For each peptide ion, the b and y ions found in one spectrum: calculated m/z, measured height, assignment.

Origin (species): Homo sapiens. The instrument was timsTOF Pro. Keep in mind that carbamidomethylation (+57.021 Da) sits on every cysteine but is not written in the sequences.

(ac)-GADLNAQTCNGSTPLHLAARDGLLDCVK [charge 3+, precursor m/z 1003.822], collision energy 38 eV
261.123;64% "y4 2+"
1149.570;100% "y21 2+"
1213.599;46% "y22 2+"
1302.627;72% "b25 2+"
1382.642;50% "b26 2+"
1432.177;68% "b27 2+"

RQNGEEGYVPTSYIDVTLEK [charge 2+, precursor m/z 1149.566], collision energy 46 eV
389.239;38% "y3"
456.231;100% "b4"
490.287;43% "y4"
589.356;38% "y5"
714.317;35% "b6"
934.401;89% "b8"
1033.470;71% "b9"
1265.662;62% "y11"

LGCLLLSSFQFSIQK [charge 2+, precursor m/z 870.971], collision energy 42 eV
331.143;30% "b3"
444.228;100% "b4"
475.287;48% "y4"
557.312;40% "b5"
622.356;25% "y5"
750.414;7% "y6"
757.428;38% "b7"
844.460;36% "b8"
897.483;48% "y7"
984.515;33% "y8"
991.528;20% "b9"
1071.547;43% "y9"
1119.587;20% "b10"
1184.631;6% "y10"
1266.655;6% "b11"
1297.715;19% "y11"

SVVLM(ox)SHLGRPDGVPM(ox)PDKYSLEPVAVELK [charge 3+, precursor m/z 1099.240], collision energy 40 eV
286.176;15% "b3"
399.260;18% "b4"
488.308;16% "y4"
559.345;19% "y5"
732.885;18% "b14 2+"
755.466;13% "y7"
770.387;15% "b7"
854.929;16% "b16 2+"
916.479;8% "y16 2+"
994.524;8% "y18 2+"
1084.625;6% "y10"
1100.564;100% "y20 2+"
1150.064;14% "b21 2+"
1207.125;16% "y22 2+"
1375.783;9% "y12"
1464.763;6% "b14"

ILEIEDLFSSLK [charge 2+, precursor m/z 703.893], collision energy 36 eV
227.175;30% "b2"
260.197;35% "y2"
347.229;45% "y3"
356.218;69% "b3"
434.261;58% "y4"
469.302;38% "b4"
581.329;100% "y5"
694.413;41% "y6"
713.372;39% "b6"
809.440;46% "y7"
826.456;29% "b7"
938.483;99% "y8"
1051.567;52% "y9"
1180.610;46% "y10"
1293.694;32% "y11"

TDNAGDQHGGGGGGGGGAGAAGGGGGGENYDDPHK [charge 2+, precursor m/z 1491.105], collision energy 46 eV
381.224;64% "y3"
496.251;67% "y4"
1010.392;100% "b11"
1430.593;94% "y15"
1551.617;15% "b20"

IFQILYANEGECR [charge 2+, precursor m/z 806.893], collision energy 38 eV
335.150;56% "y2"
389.218;37% "b3"
464.192;56% "y3"
502.302;18% "b4"
521.214;46% "y4"
615.386;61% "b5"
650.256;24% "y5"
764.299;53% "y6"
778.450;19% "b6"
835.336;35% "y7"
998.400;100% "y8"
1111.484;10% "y9"
1224.568;25% "y10"

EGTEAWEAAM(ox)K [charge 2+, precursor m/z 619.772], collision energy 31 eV
288.119;10% "b3"
294.148;12% "y2"
365.185;17% "y3"
417.162;13% "b4"
436.222;33% "y4"
488.199;25% "b5"
565.265;86% "y5"
674.278;22% "b6"
751.344;100% "y6"
803.321;14% "b7"
822.381;78% "y7"
945.395;14% "b9"
951.424;32% "y8"
1092.430;8% "b10"

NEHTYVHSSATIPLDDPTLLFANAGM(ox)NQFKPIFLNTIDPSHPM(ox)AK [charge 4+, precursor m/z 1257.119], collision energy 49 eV
381.152;62% "b3"
392.195;64% "y7 2+"
449.708;49% "y8 2+"
462.238;62% "y4"
482.199;37% "b4"
528.231;77% "b9 2+"
614.273;72% "b11 2+"
670.815;100% "b12 2+"
744.331;10% "b6"
783.382;39% "y7"
833.397;70% "b15 2+"
848.940;10% "y15 2+"
881.390;40% "b7"
890.910;34% "b16 2+"
898.409;12% "y8"
986.522;43% "y17 2+"
1011.493;21% "y9"
1046.503;64% "b19 2+"
1055.454;28% "b9"
1103.045;64% "b20 2+"
1112.541;41% "y10"
1209.601;59% "y21 2+"
1212.098;70% "b22 2+"
1302.141;63% "y23 2+"
1304.638;38% "b24 2+"
1339.667;35% "y12"
1340.623;12% "b12"
1411.194;10% "y25 2+"

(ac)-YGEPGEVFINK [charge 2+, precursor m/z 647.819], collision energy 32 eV
261.156;21% "y2"
263.103;52% "b2"
374.240;36% "y3"
392.145;54% "b3"
489.198;45% "b4"
521.308;88% "y4"
546.219;18% "b5"
620.377;38% "y5"
675.262;44% "b6"
749.419;28% "y6"
806.441;77% "y7"
903.493;100% "y8"
1032.536;38% "y9"
1089.557;16% "y10"

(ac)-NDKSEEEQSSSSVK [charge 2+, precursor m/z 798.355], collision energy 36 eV
400.183;100% "b3"
420.245;55% "y4"
487.215;88% "b4"
507.277;39% "y5"
594.309;39% "y6"
616.257;35% "b5"
722.368;51% "y7"
745.300;71% "b6"
851.411;49% "y8"
874.342;27% "b7"
980.453;69% "y9"
1109.496;81% "y10"
1176.465;58% "b10"
1196.528;51% "y11"

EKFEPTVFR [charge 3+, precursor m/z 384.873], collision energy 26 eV
258.145;25% "b2"
322.187;83% "y2"
405.213;100% "b3"
421.256;44% "y3"
522.303;50% "y4"
534.256;27% "b4"
895.467;50% "y7"

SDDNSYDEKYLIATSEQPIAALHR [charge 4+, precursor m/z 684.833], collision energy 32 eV
318.093;51% "b3"
389.240;90% "y7 2+"
425.262;50% "y3"
432.136;54% "b4"
496.299;83% "y4"
519.168;51% "b5"
567.336;77% "y5"
609.233;41% "b10 2+"
611.831;39% "y11 2+"
647.349;35% "y12 2+"
665.775;81% "b11 2+"
680.420;26% "y6"
682.231;51% "b6"
703.891;16% "y13 2+"
777.473;100% "y7"
797.258;53% "b7"
808.360;34% "b14 2+"
905.532;35% "y8"
926.301;30% "b8"
970.534;27% "y17 2+"
1028.047;25% "y18 2+"
1121.606;42% "y10"
1217.459;14% "b10"
1330.543;36% "b11"

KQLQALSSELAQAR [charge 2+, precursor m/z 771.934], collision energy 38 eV
246.156;17% "y2"
257.161;50% "b2"
370.245;67% "b3"
374.215;35% "y3"
445.252;22% "y4"
498.303;30% "b4"
558.336;59% "y5"
569.341;35% "b5"
682.425;74% "b6"
687.378;19% "y6"
769.457;56% "b7"
774.410;26% "y7"
856.489;8% "b8"
861.442;100% "y8"
974.527;69% "y9"
985.531;47% "b9"
1045.564;54% "y10"
1173.622;13% "y11"
1286.706;38% "y12"
1368.748;23% "b13"
1414.765;13% "y13"